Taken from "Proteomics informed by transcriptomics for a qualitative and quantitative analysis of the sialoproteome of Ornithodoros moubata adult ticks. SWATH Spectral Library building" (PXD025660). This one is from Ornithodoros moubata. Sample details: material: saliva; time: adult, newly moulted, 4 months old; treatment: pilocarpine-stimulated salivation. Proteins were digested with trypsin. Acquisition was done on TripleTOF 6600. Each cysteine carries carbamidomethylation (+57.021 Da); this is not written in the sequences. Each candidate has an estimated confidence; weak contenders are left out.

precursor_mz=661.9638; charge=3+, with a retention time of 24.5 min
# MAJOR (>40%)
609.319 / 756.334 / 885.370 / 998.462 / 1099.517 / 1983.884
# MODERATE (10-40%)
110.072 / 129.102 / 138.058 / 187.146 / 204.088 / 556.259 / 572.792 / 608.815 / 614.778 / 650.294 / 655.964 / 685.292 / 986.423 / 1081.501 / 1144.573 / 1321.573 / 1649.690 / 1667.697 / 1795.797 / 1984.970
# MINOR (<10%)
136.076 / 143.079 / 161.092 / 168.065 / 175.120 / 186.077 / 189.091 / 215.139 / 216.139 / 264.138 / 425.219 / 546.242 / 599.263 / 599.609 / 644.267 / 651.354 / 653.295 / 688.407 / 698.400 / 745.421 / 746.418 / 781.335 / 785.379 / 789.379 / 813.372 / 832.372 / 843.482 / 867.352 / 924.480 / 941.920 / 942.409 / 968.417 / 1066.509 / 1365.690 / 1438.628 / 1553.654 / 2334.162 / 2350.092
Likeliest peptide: TSKNDDSHTLEAEMSYR
Match confidence: high
PTMs: none; Formula: C80H126N24O33S; Monoisotopic mass: 1982.8640 Da; Bond coverage: 13 of 16; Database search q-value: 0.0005; Protein: TSGP4 (M9W8K9); Organism: Ornithodoros moubata; Neutral mass: 1982.870 Da
Assignments:
110.072: imm(H)
136.076: imm(Y)
161.092: a2
175.120: y1
187.146: int TL-CO
189.091: b2
215.139: int TL
216.139: int SK
425.219: y3
556.259: y4
599.263: y15+++
614.778: b11++
650.294: b12++
653.295: y11-H2O++
655.964: precursor-H2O+++
685.292: y5
756.334: y6
867.352: b8-H2O
885.370: b8
941.920: y16++
942.409: y16++ isotope
968.417: b9-H2O
986.423: b9
998.462: y8
1081.501: b10-H2O
1099.517: b10
1438.628: y12
1553.654: y13
1649.690: y14-H2O
1667.697: y14
1795.797: y15
1983.884: precursor